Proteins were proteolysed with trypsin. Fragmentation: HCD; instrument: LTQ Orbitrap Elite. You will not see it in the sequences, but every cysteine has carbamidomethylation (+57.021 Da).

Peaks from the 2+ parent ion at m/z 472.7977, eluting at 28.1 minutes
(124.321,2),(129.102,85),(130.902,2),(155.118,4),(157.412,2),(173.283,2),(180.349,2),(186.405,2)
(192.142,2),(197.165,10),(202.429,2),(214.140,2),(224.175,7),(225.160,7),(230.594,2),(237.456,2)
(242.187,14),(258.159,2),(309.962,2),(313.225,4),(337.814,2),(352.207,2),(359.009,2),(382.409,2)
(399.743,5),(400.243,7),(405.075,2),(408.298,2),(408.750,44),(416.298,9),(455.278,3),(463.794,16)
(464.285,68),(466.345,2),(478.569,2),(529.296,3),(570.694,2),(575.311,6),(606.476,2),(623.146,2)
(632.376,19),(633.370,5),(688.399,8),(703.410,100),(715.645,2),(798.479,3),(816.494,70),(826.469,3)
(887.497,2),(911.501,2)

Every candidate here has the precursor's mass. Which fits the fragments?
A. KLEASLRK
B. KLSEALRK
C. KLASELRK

C fits best. Matched b and y ion counts: 9 for A, 9 for B and 11 for C.

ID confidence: almost certain
Labelled peaks: 703.410 y6, 129.102 y1-H2O, 816.494 y7, 464.285 prec-NH3²⁺, 408.750 y7²⁺, 632.376 y5, 463.794 prec-H2O²⁺, 242.187 b2, 416.298 y3, 400.243 y7-NH3²⁺, 225.160 b2-NH3, 224.175 b2-H2O, 399.743 b7²⁺, 313.225 b3, 798.479 b7, 529.296 b5, 352.207 y6²⁺